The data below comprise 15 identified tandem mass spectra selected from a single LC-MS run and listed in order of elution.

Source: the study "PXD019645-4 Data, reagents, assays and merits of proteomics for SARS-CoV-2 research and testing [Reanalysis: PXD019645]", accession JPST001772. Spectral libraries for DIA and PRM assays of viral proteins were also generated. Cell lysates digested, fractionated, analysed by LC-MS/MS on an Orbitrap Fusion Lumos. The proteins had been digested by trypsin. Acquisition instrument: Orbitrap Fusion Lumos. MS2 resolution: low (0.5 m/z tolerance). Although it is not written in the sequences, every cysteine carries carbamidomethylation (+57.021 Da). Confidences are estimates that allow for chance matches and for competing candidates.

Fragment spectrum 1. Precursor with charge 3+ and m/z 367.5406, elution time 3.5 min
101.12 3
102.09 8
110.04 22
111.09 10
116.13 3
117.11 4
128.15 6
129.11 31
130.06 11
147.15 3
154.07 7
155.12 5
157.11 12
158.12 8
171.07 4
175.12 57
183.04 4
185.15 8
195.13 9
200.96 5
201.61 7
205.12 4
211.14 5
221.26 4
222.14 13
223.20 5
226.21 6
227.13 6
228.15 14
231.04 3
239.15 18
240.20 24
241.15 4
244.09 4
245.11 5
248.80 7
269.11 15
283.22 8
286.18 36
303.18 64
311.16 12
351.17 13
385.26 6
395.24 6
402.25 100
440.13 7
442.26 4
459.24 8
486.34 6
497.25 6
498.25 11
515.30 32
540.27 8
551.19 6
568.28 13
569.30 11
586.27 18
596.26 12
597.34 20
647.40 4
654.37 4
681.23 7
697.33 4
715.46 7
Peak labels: 175.12 y1; 303.18 y2; 402.25 y3; 515.30 y4; 715.46 y6; 129.11 b2 2+; 586.27 b5; 157.11 y1-H2O; 286.18 y2-NH3; 385.26 y3-NH3; 239.15 b2-H2O; 240.20 b2-NH3; 568.28 b5-H2O; 101.12 a1; 498.25 b4-NH3 or y4-NH3
Candidate sequences:
#1 QKEEALVQR | 99%
Modified residues: none | Monoisotopic mass: 1099.5986 Da | Precursor error: +1.3 ppm | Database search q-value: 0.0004 | Order not shown by the fragments: Q1-K2, E4-A5

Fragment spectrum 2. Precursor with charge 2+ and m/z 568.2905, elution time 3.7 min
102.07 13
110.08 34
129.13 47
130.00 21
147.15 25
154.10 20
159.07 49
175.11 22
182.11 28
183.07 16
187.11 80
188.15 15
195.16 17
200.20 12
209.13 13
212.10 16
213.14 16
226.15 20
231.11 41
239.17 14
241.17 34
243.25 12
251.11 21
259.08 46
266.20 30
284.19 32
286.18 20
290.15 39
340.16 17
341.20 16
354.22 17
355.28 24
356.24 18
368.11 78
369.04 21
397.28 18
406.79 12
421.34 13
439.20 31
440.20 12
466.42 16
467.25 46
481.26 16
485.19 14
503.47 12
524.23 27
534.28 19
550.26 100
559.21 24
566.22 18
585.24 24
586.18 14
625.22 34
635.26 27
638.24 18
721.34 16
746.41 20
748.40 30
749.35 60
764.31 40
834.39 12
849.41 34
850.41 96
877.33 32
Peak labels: 147.15 y1; 284.19 y2; 397.28 y3; 534.28 y4; 635.26 y5; 764.31 y6; 877.33 y7; 439.20 y7 2+; 259.08 b2; 129.13 y1-H2O; 266.20 y2-H2O; 241.17 b2-H2O; 354.22 b3-H2O; 721.34 b6-H2O; 834.39 b7-H2O; 102.07 a1; 231.11 a2; 559.21 precursor-H2O 2+; 110.08 Imm-H
Candidate sequences:
#1 EEIETHLHK | 99%
Modified residues: none | Monoisotopic mass: 1134.5669 Da | Precursor error: -0.4 ppm | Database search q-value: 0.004 | Order not shown by the fragments: none

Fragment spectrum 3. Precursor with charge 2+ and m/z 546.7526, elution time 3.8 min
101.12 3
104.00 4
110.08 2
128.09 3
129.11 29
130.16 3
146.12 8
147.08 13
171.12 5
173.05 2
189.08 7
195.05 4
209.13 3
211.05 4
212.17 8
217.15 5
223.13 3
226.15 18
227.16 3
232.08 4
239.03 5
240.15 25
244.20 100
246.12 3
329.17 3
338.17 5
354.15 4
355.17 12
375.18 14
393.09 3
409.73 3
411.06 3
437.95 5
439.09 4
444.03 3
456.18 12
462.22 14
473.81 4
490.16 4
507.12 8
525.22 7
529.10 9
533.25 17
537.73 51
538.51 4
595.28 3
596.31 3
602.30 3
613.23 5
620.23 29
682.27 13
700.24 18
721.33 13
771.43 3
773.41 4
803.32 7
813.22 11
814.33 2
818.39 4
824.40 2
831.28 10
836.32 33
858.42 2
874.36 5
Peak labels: 147.08 y1; 244.20 y2; 375.18 y3; 462.22 y4; 533.25 y5; 620.23 y6; 721.33 y7; 836.32 y8; 129.11 y1-H2O; 226.15 y2-H2O; 602.30 y6-H2O; 818.39 y8-H2O; 239.03 b2-H2O; 240.15 b2-NH3; 354.15 b3-H2O; 355.17 b3-NH3; 456.18 b4-NH3; 613.23 b6-H2O; 700.24 b7-H2O; 831.28 b8-H2O; 101.12 a1; 537.73 precursor-H2O 2+; 104.00 Imm-M
Candidate sequences:
#1 QQDTSASMPK | 99%
Modified residues: none | Monoisotopic mass: 1091.4917 Da | Precursor error: -1.0 ppm | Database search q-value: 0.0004 | Order not shown by the fragments: none

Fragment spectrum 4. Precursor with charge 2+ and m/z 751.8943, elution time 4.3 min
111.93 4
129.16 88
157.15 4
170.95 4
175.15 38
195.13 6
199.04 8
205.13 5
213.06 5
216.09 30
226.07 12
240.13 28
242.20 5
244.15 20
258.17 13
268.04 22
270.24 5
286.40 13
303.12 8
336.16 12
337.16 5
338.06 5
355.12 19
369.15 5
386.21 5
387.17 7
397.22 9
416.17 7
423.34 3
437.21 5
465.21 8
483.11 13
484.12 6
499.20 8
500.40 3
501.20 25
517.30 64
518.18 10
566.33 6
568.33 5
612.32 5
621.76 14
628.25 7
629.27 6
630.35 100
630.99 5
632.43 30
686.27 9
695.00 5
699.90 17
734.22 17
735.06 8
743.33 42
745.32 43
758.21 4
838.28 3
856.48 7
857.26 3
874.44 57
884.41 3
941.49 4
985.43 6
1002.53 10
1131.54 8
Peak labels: 175.15 y1; 303.12 y2; 416.17 y3; 517.30 y4; 632.43 y5; 745.32 y6; 874.44 y7; 1002.53 y8; 1131.54 y9; 566.33 y9 2+; 630.35 y10 2+; 695.00 y11 2+; 244.15 b2; 501.20 b4; 629.27 b5; 758.21 b6; 157.15 y1-H2O; 856.48 y7-H2O; 985.43 y8-NH3; 226.07 b2-H2O; 355.12 b3-NH3; 483.11 b4-H2O; 612.32 b5-NH3; 216.09 a2; 743.33 precursor-H2O 2+; 518.18 y4 isotope
Candidate sequences:
#1 NEKEQELDTLKR | 99%
Modified residues: none | Monoisotopic mass: 1501.7736 Da | Precursor error: +0.3 ppm | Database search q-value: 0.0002 | Order not shown by the fragments: none

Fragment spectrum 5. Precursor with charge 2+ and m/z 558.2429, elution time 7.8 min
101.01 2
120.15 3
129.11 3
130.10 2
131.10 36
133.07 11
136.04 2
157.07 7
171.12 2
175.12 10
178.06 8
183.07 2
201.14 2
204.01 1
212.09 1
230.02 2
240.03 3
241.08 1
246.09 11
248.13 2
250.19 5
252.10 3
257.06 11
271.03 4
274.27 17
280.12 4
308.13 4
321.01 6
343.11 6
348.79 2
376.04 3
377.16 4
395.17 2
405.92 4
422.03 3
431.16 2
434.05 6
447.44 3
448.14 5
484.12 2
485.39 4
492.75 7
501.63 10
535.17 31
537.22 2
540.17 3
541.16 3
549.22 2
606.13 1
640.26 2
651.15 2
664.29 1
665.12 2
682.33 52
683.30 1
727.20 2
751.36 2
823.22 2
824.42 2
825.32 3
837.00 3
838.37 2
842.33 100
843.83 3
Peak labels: 175.12 y1; 448.14 y3; 535.17 y4; 682.33 y5; 842.33 y6; 501.63 y7 2+; 274.27 b2; 434.05 b3; 157.07 y1-H2O; 431.16 y3-NH3; 825.32 y6-NH3; 257.06 b2-NH3; 246.09 a2; 120.15 Imm-F; 683.30 y5 isotope
Candidate sequences:
#1 LCCFSCIR | 99%
Modified residues: only the fixed ones | Monoisotopic mass: 1114.4722 Da | Precursor error: -0.8 ppm | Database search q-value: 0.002 | Order not shown by the fragments: C6-I7

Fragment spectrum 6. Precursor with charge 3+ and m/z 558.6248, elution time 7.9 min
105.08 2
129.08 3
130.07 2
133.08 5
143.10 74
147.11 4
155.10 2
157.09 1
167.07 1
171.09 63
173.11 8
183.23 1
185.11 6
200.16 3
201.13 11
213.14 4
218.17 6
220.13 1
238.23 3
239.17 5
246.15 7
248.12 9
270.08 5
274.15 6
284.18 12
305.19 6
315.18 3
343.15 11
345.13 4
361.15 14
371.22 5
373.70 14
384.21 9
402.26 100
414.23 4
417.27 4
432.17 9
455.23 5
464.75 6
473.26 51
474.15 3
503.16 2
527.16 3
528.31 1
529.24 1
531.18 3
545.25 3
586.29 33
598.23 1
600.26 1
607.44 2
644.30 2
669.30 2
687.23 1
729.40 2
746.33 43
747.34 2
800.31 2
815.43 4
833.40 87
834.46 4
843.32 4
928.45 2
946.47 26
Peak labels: 147.11 y1; 248.12 y2; 305.19 y3; 402.26 y4; 928.45 y10; 464.75 y10 2+; 345.13 b6 2+; 746.33 b7; 373.70 b7 2+; 833.40 b8; 417.27 b8 2+; 384.21 y4-H2O; 238.23 b2-H2O; 239.17 b2-NH3; 815.43 b8-H2O; 747.34 b7 isotope; 834.46 b8 isotope
Candidate sequences:
#1 VRTNSMGSATGPLPGTK | 99%
Modified residues: none | Monoisotopic mass: 1672.8567 Da | Precursor error: -2.4 ppm | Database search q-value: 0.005 | Order not shown by the fragments: V1-M6, A9-L13

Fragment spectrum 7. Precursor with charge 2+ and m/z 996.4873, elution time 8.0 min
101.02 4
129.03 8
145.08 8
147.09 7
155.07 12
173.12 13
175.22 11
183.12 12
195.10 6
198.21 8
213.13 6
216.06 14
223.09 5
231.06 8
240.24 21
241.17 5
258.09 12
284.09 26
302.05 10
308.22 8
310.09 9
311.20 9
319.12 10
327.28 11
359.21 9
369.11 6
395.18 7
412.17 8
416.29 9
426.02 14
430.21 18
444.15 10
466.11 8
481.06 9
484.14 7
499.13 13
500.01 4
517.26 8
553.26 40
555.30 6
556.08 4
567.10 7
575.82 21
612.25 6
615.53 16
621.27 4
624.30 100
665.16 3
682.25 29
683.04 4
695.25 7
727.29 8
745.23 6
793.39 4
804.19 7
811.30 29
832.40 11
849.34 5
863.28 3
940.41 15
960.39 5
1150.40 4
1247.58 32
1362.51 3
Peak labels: 175.22 y1; 416.29 y3; 553.26 y4; 682.25 y5; 811.30 y6; 940.41 y7; 1150.40 y9; 575.82 y9 2+; 1247.58 y10; 624.30 y10 2+; 1362.51 y11; 173.12 b2; 302.05 b3; 430.21 b4; 517.26 b5; 745.23 b7; 665.16 y5-NH3; 793.39 y6-H2O; 155.07 b2-H2O; 284.09 b3-H2O; 412.17 b4-H2O; 499.13 b5-H2O; 612.25 b6-H2O; 727.29 b7-H2O; 145.08 a2
Candidate sequences:
#1 ATEQSLDPPIEEEHQLR | 99%
Modified residues: none | Monoisotopic mass: 1990.9596 Da | Precursor error: +0.2 ppm | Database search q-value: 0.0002 | Order not shown by the fragments: A1-T2, P9-I10, Q15-L16

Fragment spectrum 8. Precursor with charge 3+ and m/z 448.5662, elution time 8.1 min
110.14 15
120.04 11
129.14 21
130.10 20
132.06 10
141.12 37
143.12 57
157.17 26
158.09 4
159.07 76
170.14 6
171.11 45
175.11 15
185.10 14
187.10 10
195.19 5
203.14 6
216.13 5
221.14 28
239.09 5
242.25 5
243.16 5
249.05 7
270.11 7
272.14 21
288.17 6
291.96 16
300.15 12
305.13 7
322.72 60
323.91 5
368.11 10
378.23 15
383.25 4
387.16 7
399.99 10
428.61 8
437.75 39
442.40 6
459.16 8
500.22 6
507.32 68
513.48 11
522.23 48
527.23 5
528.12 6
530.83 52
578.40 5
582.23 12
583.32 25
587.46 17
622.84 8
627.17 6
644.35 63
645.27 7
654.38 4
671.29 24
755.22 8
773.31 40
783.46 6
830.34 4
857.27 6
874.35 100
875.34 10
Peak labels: 175.11 y1; 507.32 y4; 644.35 y5; 322.72 y5 2+; 773.31 y6; 387.16 y6 2+; 874.35 y7; 437.75 y7 2+; 530.83 y8 2+; 587.46 y9 2+; 622.84 y10 2+; 171.11 b2; 157.17 y1-H2O; 305.13 y2-NH3; 378.23 y6-H2O 2+; 143.12 a2; 110.14 Imm-H; 120.04 Imm-F; 159.07 Imm-W; 645.27 y5 isotope; 875.34 y7 isotope
Candidate sequences:
#1 VALWTEHGQFR | 99%
Modified residues: none | Monoisotopic mass: 1342.6782 Da | Precursor error: -1.1 ppm | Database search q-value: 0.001 | Order not shown by the fragments: G8-F10

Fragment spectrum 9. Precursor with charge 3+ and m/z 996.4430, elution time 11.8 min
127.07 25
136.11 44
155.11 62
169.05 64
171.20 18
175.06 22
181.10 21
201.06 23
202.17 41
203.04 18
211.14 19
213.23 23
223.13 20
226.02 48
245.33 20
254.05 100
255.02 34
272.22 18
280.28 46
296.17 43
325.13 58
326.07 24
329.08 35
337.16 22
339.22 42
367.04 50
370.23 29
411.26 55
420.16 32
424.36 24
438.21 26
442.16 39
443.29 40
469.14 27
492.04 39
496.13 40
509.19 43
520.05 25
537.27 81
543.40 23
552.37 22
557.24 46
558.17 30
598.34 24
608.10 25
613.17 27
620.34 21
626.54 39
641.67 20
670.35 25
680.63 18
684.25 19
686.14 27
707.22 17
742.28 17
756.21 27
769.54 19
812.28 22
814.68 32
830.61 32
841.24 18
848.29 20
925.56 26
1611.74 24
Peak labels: 420.16 y3; 557.24 y4; 670.35 y5; 1611.74 y14; 155.11 b2; 254.05 b3; 367.04 b4; 438.21 b5; 537.27 b6; 370.23 b8 2+; 841.24 b16-H2O 2+; 127.07 a2; 226.02 a3; 339.22 a4; 136.11 Imm-Y
Candidate sequences:
#1 GPVLAVAMGSNSEYCYSGGADACIHSWK | 90%
Modified residues: only the fixed ones | Monoisotopic mass: 2986.3048 Da | Precursor error: +0.8 ppm | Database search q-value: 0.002 | Order not shown by the fragments: G1-P2, A7-M8, G9-Y14, C15-C23, S26-K28

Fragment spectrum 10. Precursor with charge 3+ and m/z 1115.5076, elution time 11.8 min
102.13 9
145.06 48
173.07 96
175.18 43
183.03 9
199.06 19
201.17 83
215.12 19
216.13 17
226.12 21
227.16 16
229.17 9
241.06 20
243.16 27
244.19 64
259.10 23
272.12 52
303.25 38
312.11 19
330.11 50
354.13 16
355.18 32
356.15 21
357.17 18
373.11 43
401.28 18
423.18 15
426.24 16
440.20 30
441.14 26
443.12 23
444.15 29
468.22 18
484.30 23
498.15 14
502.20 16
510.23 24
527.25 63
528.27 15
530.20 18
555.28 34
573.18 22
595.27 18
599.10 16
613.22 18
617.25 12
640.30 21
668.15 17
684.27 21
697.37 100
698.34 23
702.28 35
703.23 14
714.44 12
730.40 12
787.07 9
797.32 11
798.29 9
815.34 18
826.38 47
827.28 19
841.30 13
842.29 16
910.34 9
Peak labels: 175.18 y1; 303.25 y2; 440.20 y3; 527.25 y4; 640.30 y5; 697.37 y6; 826.38 y7; 173.07 b2; 244.19 b3; 373.11 b4; 444.15 b5; 573.18 b6; 702.28 b7; 815.34 b8; 423.18 y3-NH3; 510.23 y4-NH3; 226.12 b3-H2O; 684.27 b7-H2O; 797.32 b8-H2O; 145.06 a2; 528.27 y4 isotope; 698.34 y6 isotope; 703.23 b7 isotope; 827.28 y7 isotope
Candidate sequences:
#1 TAAEAEEILENTNGDDLIEDDEMEGISHKR | 90%
Modified residues: none | Monoisotopic mass: 3343.4998 Da | Precursor error: +0.4 ppm | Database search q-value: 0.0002 | Order not shown by the fragments: T1-A2, L9-M23

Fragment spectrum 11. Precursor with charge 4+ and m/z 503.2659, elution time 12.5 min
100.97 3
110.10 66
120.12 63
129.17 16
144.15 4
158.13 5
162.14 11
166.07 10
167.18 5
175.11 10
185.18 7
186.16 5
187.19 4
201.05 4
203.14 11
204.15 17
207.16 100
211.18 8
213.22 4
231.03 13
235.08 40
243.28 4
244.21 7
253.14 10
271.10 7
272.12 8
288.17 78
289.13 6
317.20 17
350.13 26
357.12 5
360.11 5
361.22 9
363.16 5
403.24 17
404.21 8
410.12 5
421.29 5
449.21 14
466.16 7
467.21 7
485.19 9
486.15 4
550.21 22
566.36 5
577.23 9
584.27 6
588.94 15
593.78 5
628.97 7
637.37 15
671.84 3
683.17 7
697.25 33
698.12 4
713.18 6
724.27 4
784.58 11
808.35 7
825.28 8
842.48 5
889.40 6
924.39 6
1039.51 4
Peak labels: 175.11 y1; 566.36 y4; 842.48 y6; 671.84 y10 2+; 784.58 y13 2+; 637.37 y16 3+; 231.03 b2; 403.24 b8 2+; 158.13 y1-NH3; 449.21 y3-H2O; 203.14 a2; 825.28 y6-NH3 or y14-H2O 2+; 110.10 Imm-H; 120.12 Imm-F
Candidate sequences:
#1 TELVGPAHLIHEFVEYR | 99%
Modified residues: none | Monoisotopic mass: 2009.0371 Da | Precursor error: -1.3 ppm | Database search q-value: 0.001 | Order not shown by the fragments: L3-V4, G5-A7, L9-H11, E12-F13, V14-Y16

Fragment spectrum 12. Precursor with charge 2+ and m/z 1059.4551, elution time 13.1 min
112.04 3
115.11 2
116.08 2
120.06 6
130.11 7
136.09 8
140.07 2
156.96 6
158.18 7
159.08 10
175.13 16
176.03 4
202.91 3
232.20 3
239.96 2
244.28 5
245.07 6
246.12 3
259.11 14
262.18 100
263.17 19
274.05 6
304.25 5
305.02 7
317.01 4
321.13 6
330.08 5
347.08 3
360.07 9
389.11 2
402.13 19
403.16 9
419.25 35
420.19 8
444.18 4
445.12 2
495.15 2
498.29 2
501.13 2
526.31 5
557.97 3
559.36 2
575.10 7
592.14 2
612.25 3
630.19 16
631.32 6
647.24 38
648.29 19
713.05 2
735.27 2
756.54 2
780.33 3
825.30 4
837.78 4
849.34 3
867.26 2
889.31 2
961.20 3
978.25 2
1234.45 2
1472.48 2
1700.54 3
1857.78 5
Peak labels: 175.13 y1; 262.18 y2; 304.25 b2; 419.25 b3; 647.24 b5; 158.18 y1-NH3; 244.28 y2-H2O; 245.07 y2-NH3; 360.07 y3-NH3; 780.33 y6-NH3; 402.13 b3-NH3; 630.19 b5-NH3; 120.06 Imm-F; 136.09 Imm-Y; 159.08 Imm-W; 420.19 b3 isotope; 631.32 b5-NH3 isotope; 648.29 b5 isotope
Candidate sequences:
#1 RFDIDSCTYYFSWDSR | 90%
Modified residues: only the fixed ones | Monoisotopic mass: 2116.8949 Da | Precursor error: +0.4 ppm | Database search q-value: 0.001 | Order not shown by the fragments: R1-F2, I4-D5, S6-D14

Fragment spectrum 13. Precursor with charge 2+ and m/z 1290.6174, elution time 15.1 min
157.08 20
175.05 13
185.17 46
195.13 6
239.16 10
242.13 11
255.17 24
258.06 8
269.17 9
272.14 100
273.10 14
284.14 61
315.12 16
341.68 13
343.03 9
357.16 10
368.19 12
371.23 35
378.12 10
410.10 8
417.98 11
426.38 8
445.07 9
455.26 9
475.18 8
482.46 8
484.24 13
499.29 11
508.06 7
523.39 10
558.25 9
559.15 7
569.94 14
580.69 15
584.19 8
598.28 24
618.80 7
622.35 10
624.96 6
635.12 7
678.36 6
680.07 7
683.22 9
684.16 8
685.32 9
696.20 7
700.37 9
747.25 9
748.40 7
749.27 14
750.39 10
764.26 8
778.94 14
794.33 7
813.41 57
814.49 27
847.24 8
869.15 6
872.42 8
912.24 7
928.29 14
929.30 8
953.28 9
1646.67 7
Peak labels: 175.05 y1; 272.14 y2; 371.23 y3; 484.24 y4; 598.28 y5; 813.41 y7; 928.29 y8; 185.17 b2; 284.14 b3; 255.17 y2-NH3; 622.35 b7-H2O; 157.08 a2 or y1-H2O; 814.49 y7 isotope; 929.30 y8 isotope
Candidate sequences:
#1 ALVIGGEACM[Oxidation]WGEYVDNTNLVPR | 90%
Modified residues: oxidation on M10 | Monoisotopic mass: 2579.2148 Da | Precursor error: +2.1 ppm | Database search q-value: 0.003 | Order not shown by the fragments: A1-L2, I4-V15, N17-T18

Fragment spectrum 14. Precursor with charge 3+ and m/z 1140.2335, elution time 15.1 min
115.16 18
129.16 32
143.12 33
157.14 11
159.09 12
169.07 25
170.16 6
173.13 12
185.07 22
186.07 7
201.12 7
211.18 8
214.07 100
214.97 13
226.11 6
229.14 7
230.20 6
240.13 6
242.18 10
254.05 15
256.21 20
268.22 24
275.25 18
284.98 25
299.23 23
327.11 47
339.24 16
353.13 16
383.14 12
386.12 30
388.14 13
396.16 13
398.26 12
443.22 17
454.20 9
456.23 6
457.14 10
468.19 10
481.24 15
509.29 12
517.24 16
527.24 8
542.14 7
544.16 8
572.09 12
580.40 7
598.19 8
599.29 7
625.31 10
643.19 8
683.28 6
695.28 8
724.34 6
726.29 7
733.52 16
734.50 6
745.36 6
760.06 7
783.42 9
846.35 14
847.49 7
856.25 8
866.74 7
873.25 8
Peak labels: 275.25 y2; 388.14 y3; 517.24 y4; 733.52 y6; 846.35 y7; 143.12 b2; 214.07 b3; 327.11 b4; 398.26 b5; 598.19 b7; 783.42 b9; 129.16 y1-H2O; 580.40 b7-H2O; 115.16 a2; 481.24 b6-H2O or y8 2+; 159.09 Imm-W; 734.50 y6 isotope; 847.49 y7 isotope
Candidate sequences:
#1 AAALATVNAWAEQTGMKEWLEGEDLSEELKK | 90%
Modified residues: none | Monoisotopic mass: 3417.6762 Da | Precursor error: +0.7 ppm | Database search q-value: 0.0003 | Order not shown by the fragments: T6-V7, N8-A9, W10-D24, S26-E27

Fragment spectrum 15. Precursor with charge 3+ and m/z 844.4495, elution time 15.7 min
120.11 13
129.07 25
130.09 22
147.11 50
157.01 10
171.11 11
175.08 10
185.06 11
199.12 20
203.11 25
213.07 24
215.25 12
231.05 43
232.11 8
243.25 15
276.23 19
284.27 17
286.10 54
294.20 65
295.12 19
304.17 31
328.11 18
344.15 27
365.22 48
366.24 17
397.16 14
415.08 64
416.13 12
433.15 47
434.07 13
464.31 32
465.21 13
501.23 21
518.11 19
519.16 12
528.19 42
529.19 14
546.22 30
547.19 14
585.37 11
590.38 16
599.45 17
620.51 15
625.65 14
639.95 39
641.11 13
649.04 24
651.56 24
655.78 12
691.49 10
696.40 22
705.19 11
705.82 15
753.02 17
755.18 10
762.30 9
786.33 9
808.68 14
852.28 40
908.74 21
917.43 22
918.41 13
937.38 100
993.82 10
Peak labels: 147.11 y1; 294.20 y2; 365.22 y3; 464.31 y4; 917.43 y9; 651.56 y12 2+; 808.68 y15 2+; 852.28 y16 2+; 908.74 y17 2+; 937.38 y18 2+; 993.82 y19 2+; 203.11 b2; 304.17 b3; 433.15 b4; 546.22 b5; 129.07 y1-H2O; 185.06 b2-H2O; 286.10 b3-H2O; 528.19 b5-H2O; 175.08 a2; 120.11 Imm-F; 366.24 y3 isotope; 434.07 b4 isotope; 465.21 y4 isotope; 529.19 b5-H2O isotope; 547.19 b5 isotope; 918.41 y9 isotope
Candidate sequences:
#1 SDTELLGLSAQDLRDPGSVIVAFK | 99%
Modified residues: none | Monoisotopic mass: 2530.3279 Da | Precursor error: -0.5 ppm | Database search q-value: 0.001 | Order not shown by the fragments: S1-D2, A10-D12, L13-D15, P16-I20